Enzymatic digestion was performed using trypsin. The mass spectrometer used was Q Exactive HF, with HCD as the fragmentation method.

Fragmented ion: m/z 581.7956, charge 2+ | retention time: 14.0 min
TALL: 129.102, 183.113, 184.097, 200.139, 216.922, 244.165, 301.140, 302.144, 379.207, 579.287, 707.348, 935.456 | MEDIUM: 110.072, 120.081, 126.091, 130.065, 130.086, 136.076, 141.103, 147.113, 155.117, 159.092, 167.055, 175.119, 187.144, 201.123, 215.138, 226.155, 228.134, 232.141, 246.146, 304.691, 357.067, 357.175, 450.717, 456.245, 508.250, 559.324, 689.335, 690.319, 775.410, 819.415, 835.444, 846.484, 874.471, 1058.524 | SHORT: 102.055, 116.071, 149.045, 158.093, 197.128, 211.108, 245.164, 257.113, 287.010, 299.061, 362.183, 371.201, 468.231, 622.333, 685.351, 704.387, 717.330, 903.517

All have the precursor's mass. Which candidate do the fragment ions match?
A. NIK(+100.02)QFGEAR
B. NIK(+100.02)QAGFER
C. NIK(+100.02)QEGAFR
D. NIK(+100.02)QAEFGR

The answer is NIK(+100.02)QAEFGR, option D.

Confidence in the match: firm
Marked peaks:
175.12,y(1)+
232.14,y(2)+
379.21,y(3)+
508.25,y(4)+
579.29,y(5)+
707.35,y(6)+
935.46,y(7)+
468.23,y(7)++
228.13,b(2)+
456.25,b(3)+
158.09,y(1)-NH3+
362.18,y(3)-NH3+
689.34,y(6)-H2O+
690.32,y(6)-NH3+
211.11,b(2)-NH3+
200.14,a(2)+
102.06,immonium E
120.08,immonium F